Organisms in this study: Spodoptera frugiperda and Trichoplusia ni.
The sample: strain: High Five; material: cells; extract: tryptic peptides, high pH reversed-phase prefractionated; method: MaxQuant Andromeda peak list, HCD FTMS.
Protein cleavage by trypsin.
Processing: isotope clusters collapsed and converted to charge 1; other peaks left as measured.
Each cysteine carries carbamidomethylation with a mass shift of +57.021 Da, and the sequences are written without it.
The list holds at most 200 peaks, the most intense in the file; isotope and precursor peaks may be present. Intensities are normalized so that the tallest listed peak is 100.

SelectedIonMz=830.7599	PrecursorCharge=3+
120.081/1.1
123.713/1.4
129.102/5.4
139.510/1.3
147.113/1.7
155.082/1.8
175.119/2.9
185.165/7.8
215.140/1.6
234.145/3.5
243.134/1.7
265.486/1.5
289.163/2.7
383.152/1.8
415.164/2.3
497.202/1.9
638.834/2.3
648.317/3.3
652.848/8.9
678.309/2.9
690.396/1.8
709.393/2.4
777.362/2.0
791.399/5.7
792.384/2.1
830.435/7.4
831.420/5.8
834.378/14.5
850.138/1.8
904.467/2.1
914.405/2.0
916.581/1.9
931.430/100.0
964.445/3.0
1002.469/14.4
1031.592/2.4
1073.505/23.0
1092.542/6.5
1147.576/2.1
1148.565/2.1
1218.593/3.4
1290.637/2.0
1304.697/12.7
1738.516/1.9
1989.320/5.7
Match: VIKPHDILDTDGIAAPGEMVENR
Probability correct: 0.99
Elemental formula: C107H176N30O36S
Monoisotopic mass: 2489.2584 Da
Precursor error: -0.2 ppm
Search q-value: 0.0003
Protein match: DNA-directed RNA polymerase subunit beta (LOC113506057, A0A7E5WV50)
Protein positions: 806-828
Organism: Trichoplusia ni
Neutral mass: 2489.258 Da
Residues whose order the peaks leave open: V1-D6, T10-G12, M19-E21
Peak assignments:
- PG internal, 155.082
- y1, 175.119
- a2, 185.165
- y2, 289.163
- PGEM internal, 415.164
- y5, 648.317
- b12++, 652.848
- b6, 690.396
- b13++, 709.393
- y6, 777.362
- y7, 834.378
- y8-NH3, 914.405
- b8, 916.581
- y8, 931.430
- y9, 1002.469
- b9, 1031.592
- y10, 1073.505
- b21-H2O++, 1092.542
- b12, 1304.697